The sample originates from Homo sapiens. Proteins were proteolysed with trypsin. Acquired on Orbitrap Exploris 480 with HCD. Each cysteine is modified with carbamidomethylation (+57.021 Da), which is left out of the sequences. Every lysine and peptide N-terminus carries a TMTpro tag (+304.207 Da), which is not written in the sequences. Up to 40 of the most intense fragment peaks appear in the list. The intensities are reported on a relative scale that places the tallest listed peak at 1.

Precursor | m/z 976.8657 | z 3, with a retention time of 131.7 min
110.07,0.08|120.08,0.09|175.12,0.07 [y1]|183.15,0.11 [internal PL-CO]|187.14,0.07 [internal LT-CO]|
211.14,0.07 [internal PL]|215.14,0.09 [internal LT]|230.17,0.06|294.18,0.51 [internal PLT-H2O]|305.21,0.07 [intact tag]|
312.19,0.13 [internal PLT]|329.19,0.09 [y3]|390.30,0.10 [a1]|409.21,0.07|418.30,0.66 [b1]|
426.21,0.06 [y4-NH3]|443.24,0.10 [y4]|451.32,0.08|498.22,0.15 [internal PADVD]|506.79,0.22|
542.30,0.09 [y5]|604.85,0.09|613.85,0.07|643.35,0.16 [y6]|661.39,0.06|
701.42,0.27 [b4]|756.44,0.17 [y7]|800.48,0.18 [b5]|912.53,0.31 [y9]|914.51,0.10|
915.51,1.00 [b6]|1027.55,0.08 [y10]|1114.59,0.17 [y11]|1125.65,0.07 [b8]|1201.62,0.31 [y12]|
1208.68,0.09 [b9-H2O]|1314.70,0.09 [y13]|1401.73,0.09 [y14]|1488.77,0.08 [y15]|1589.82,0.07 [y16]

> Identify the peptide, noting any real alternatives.
IPADVDPLTITSSLSSDGVLTVNGPR
Conf.: 99%
Other possibilities: -